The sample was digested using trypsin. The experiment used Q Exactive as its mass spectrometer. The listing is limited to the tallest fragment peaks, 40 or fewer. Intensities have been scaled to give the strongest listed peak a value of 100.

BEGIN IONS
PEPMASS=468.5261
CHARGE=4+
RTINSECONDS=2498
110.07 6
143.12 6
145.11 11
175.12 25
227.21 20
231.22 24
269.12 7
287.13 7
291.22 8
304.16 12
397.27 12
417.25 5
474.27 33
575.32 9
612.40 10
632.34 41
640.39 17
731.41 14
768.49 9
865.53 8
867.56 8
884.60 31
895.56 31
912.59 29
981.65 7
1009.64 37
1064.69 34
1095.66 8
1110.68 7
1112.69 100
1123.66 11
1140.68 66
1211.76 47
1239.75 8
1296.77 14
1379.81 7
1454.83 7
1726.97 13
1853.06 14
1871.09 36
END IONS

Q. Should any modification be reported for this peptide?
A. Yes, modified as follows: an iTRAQ 4-plex tag on the N-terminus and an iTRAQ 4-plex tag on K5.

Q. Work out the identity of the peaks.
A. 175.12 [y1], 304.16 [y2], 417.25 [y3], 474.27 [y4], 575.32 [y5], 632.34 [y6], 731.41 [y7], 640.39 [b4], 912.59 [b5], 1009.64 [b6], 1140.68 [b7], 1239.75 [b8], 1296.77 [b9], 1454.83 [b11], 287.13 [y2-NH3], 397.27 [b2-NH3], 895.56 [b5-NH3], 1123.66 [b7-NH3], 1379.81 [b10-H2O], 884.60 [a5], 981.65 [a6], 1112.69 [a7], 1211.76 [a8], 145.11 [tag ion]

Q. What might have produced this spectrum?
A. [iTRAQ4plex]-LRPEK[iTRAQ4plex]PMVGTGIER
Confidence: 0.99

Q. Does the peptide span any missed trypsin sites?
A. None were missed.

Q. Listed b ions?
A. b4, b5, b6, b7, b8, b9 and b11.

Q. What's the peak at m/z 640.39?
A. m/z 640.39, ion b4, the first 4 residues (LRPE), charge 1+.

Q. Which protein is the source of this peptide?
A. DNA-directed RNA polymerase subunit beta (rpoB, Q5F5R5), residues 720 to 733.